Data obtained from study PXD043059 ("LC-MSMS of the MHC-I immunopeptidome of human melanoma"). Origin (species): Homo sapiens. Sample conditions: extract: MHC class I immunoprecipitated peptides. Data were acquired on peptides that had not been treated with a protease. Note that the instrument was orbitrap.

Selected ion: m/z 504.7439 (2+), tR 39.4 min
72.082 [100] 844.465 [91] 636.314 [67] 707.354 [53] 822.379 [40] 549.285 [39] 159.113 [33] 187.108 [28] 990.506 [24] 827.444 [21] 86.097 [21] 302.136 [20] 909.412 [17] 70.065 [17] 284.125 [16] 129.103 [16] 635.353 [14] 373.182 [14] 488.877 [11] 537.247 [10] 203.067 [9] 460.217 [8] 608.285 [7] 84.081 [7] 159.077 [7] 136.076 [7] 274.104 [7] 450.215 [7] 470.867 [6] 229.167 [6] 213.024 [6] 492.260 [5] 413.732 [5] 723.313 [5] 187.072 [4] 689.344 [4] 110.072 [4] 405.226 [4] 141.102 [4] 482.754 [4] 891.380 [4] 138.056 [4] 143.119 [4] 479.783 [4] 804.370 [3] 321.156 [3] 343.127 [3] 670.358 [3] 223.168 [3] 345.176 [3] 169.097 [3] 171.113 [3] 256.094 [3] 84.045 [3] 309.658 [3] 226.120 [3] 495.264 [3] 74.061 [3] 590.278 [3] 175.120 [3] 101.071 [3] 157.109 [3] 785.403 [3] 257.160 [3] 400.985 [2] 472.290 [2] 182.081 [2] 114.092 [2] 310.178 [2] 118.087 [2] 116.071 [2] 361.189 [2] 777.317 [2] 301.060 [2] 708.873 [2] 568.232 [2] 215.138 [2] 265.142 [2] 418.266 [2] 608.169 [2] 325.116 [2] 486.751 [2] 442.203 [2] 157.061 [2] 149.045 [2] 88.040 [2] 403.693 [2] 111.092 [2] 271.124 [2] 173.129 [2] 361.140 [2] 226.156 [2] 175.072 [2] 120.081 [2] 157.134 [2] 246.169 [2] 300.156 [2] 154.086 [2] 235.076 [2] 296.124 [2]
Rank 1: VSDASGSMRV
Probability: 99%
Modifications: none
Calculated mass: 1007.4706 Da
Mass error: +2.6 ppm
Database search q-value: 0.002
From protein: Scinderin (SCIN, Q9Y6U3)
Residues: 254-263
Species: Homo sapiens
Residues whose order the peaks leave open: M8-R9
Interpreted peaks:
V immonium	72.082
D immonium	88.040
y1	118.087
int(AS)	159.077
a2	159.113
b2-H2O	169.097
int(SD-CO)	175.072
int(DA)	187.072
b2	187.108
int(SD)	203.067
int(SDA-H2O)	256.094
y2-NH3	257.160
int(SDA)	274.104
b3-H2O	284.125
b3	302.136
y6-H2O++	309.658
y7-H2O++	345.176
y3	405.226
y4	492.260
y5	549.285
y6	636.314
y7-H2O	689.344
y7	707.354
y8-H2O	804.370
y8	822.379
y9	909.412